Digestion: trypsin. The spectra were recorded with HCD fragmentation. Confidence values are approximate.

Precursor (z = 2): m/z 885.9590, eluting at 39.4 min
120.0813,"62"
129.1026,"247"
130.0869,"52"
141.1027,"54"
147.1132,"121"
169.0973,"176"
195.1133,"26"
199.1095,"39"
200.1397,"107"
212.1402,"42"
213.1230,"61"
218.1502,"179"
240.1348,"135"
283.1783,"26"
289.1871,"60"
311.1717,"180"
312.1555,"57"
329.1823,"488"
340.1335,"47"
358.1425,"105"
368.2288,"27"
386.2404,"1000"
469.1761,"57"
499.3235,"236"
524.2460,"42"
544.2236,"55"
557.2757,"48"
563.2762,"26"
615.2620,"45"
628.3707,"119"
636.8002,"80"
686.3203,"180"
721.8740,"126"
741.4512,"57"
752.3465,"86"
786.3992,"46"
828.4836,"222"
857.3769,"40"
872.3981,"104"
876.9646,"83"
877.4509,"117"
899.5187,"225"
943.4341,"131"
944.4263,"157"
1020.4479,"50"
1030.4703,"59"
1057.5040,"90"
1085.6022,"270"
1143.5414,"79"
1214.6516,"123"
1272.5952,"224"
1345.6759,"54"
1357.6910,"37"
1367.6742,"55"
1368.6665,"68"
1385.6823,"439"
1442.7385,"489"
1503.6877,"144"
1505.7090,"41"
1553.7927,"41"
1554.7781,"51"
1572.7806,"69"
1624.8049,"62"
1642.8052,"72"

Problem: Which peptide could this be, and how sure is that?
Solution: KAEPMQ[Deamidated]WASLELPAAK (0.99)

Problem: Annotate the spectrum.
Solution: 147.1132 y1+, 218.1502 y2+, 289.1871 y3+, 386.2404 y4+, 499.3235 y5+, 628.3707 y6+, 741.4512 y7+, 828.4836 y8+, 899.5187 y9+, 1085.6022 y10+, 1214.6516 y11+, 1345.6759 y12+, 1442.7385 y13+, 721.8740 y13++, 786.3992 y14++, 1642.8052 y15+, 200.1397 b2+, 329.1823 b3+, 557.2757 b5+, 686.3203 b6+, 872.3981 b7+, 943.4341 b8+, 1030.4703 b9+, 1143.5414 b10+, 1272.5952 b11+, 636.8002 b11++, 1385.6823 b12+, 1624.8049 b15+, 129.1026 y1-H2O+, 130.0869 y1-NH3+, 368.2288 y4-H2O+, 311.1717 b3-H2O+, 312.1555 b3-NH3+, 563.2762 b10-H2O++, 1367.6742 b12-H2O+, 1368.6665 b12-NH3+, 1357.6910 a12+, 877.4509 p-NH3++, 141.1027 internal PA-CO, 169.0973 internal PA, 240.1348 internal PAA, 340.1335 internal EPM-H2O, 358.1425 internal EPM, 544.2236 internal PMQ[Deamidated]W, 615.2620 internal PMQ[Deamidated]WA

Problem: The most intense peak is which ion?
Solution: m/z 386.2404, ion y4+, the last 4 residues (PAAK), charge 1+.

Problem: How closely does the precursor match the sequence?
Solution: The error is +0.7 ppm relative to the theoretical m/z of 885.9584.

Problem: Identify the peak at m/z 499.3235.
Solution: You are looking at y5+ at m/z 499.3235, which corresponds to the last 5 residues (LPAAK), charge 1+.